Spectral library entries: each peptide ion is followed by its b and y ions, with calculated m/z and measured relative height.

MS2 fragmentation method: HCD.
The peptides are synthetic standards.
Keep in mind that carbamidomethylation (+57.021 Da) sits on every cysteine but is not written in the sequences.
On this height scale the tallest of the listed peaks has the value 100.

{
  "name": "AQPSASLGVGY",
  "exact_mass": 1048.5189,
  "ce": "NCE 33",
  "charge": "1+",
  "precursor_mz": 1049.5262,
  "mz_values": [182.08, 200.10, 239.10, 297.16, 338.17, 384.19, 395.19, 455.22, 508.28, 542.26, 595.31, 655.34, 666.35, 712.36, 753.38, 811.43, 850.43, 868.45],
  "intensity_values": [4, 61, 19, 6, 11, 11, 11, 17, 20, 23, 13, 26, 7, 41, 2, 26, 100, 5],
  "label": ["y1", "b2", "y2", "b3", "y3", "b4", "y4", "b5", "y5", "b6", "y6", "b7", "y7", "b8", "y8", "b9", "y9", "b10"]
}

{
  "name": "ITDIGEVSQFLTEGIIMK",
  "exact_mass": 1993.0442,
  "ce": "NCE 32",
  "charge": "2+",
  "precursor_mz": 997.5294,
  "mz_values": [147.11, 215.14, 278.15, 330.17, 391.24, 443.25, 500.27, 504.32, 561.34, 629.31, 690.39, 728.38, 791.43, 815.41, 904.52, 943.47, 1051.59, 1090.54, 1179.64, 1266.68, 1365.74, 1494.79, 1551.81, 1664.89, 1779.92],
  "intensity_values": [15, 21, 27, 100, 28, 7, 6, 5, 31, 16, 21, 8, 37, 2, 25, 3, 42, 3, 28, 64, 34, 9, 38, 4, 3],
  "label": ["y1", "b2", "y2", "b3", "y3", "b4", "b5", "y4", "y5", "b6", "y6", "b7", "y7", "b8", "y8", "b9", "y9", "b10", "y10", "y11", "y12", "y13", "y14", "y15", "y16"]
}

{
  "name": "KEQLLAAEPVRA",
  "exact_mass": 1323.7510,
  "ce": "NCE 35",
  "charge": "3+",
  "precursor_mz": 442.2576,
  "mz_values": [221.64, 246.16, 258.14, 306.69, 342.21, 345.22, 386.20, 442.28, 499.29, 571.32, 612.37, 642.36, 683.41, 713.39, 754.45],
  "intensity_values": [20, 7, 3, 2, 2, 7, 6, 100, 17, 10, 8, 11, 9, 8, 5],
  "label": ["y4 2+", "y2", "b2", "b5 2+", "b6 2+", "y3", "b3", "y4", "b4", "y5", "b5", "y6", "b6", "y7", "b7"]
}

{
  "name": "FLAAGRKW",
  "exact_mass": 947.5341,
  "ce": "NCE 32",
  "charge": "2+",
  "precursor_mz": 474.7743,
  "mz_values": [205.10, 261.16, 309.18, 332.20, 333.19, 344.70, 401.24, 546.31, 617.35, 688.39, 801.47],
  "intensity_values": [5, 18, 3, 3, 2, 14, 9, 11, 25, 100, 12],
  "label": ["y1", "b2", "y5 2+", "b3", "y2", "y6 2+", "y7 2+", "y4", "y5", "y6", "y7"]
}

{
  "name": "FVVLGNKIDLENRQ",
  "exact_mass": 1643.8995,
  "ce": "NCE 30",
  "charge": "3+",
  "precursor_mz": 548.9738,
  "mz_values": [147.08, 247.14, 303.18, 346.21, 417.22, 508.28, 546.26, 565.30, 593.81, 650.35, 659.35, 699.89, 749.42, 749.92, 774.37, 887.46, 1015.55, 1186.62],
  "intensity_values": [6, 46, 1, 13, 9, 5, 7, 4, 39, 51, 11, 100, 8, 7, 25, 17, 3, 4],
  "label": ["y1", "b2", "y2", "b3", "y3", "y8 2+", "y4", "y9 2+", "y10 2+", "y11 2+", "y5", "y12 2+", "y13 2+", "b13 2+", "y6", "y7", "y8", "y10"]
}

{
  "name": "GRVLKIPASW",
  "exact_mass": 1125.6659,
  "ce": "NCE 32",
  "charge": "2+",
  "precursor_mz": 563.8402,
  "mz_values": [205.10, 214.13, 292.13, 313.20, 334.23, 363.17, 382.76, 418.28, 426.28, 460.22, 461.80, 554.38, 573.30, 667.46, 701.40, 764.51, 814.48, 835.55, 913.55, 922.58],
  "intensity_values": [32, 6, 76, 3, 6, 6, 14, 35, 13, 80, 38, 50, 7, 100, 2, 2, 1, 26, 2, 10],
  "label": ["y1", "b2", "y2", "b3", "b6 2+", "y3", "b7 2+", "b8 2+", "b4", "y4", "b9 2+", "b5", "y5", "b6", "y6", "b7", "y7", "b8", "y8", "b9"]
}

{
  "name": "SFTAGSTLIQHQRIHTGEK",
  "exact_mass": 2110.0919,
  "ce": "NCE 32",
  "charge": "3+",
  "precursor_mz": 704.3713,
  "mz_values": [147.11, 235.11, 333.18, 336.16, 434.22, 571.28, 572.29, 673.87, 684.37, 780.93, 824.45, 840.47, 852.96, 888.48, 939.00, 968.53, 1105.59],
  "intensity_values": [23, 48, 16, 21, 23, 22, 8, 26, 9, 25, 34, 9, 100, 74, 88, 17, 21],
  "label": ["y1", "b2", "y3", "b3", "y4", "y5", "b11 2+", "y11 2+", "y6", "y13 2+", "y14 2+", "y7", "y15 2+", "y16 2+", "y17 2+", "y8", "y9"]
}